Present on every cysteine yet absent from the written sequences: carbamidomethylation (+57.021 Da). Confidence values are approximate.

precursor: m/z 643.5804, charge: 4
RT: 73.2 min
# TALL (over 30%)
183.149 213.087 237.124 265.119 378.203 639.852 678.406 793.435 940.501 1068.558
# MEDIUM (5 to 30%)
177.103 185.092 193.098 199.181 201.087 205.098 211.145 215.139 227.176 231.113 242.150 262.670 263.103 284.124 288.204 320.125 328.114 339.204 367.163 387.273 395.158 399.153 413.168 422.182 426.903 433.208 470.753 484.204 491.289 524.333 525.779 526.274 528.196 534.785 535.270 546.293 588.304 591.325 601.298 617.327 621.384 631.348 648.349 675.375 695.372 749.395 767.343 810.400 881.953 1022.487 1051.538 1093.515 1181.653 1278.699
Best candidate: TYLLGFDPDAEAPLQFDGPHVIR
Probability correct: 0.99
Modified residues: none; Elemental formula: C119H175N29O35; Theoretical neutral mass: 2570.2805 Da; Precursor error: +4.6 ppm; Bond coverage: 18 of 22; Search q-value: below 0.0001; Precursor neutral mass: 2570.292 Da
Matched peaks:
177.103 → internal-GF-CO
183.149 → internal-PL-CO
185.092 → internal-DP-CO
199.181 → internal-LL-CO
201.087 → internal-AE
205.098 → internal-GF
211.145 → internal-PL
213.087 → internal-DP
227.176 → internal-LL
237.124 → a2
242.150 → internal-LQ
262.670 → y4++
263.103 → internal-FD
265.119 → b2
284.124 → internal-PDA
288.204 → y2
320.125 → internal-GFD
328.114 → internal-DPD
339.204 → internal-PLQ
378.203 → b3
387.273 → y3
399.153 → internal-DPDA
413.168 → internal-PDAE
426.903 → y11+++
433.208 → internal-LGFD
470.753 → y8++
484.204 → internal-PDAEA
491.289 → b4
524.333 → y4
525.779 → y9-H2O++
526.274 → y9-NH3++
534.785 → y9++
591.325 → y10++
601.298 → internal-PLQFD
621.384 → y5
631.348 → y11-NH3++
639.852 → y11++
675.375 → y12++
678.406 → y6
695.372 → b6
793.435 → y7
810.400 → b7
940.501 → y8
1022.487 → b9
1051.538 → y9-NH3
1068.558 → y9
1093.515 → b10
1181.653 → y10
1278.699 → y11

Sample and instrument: Digest: trypsin. The spectra were recorded with HCD fragmentation.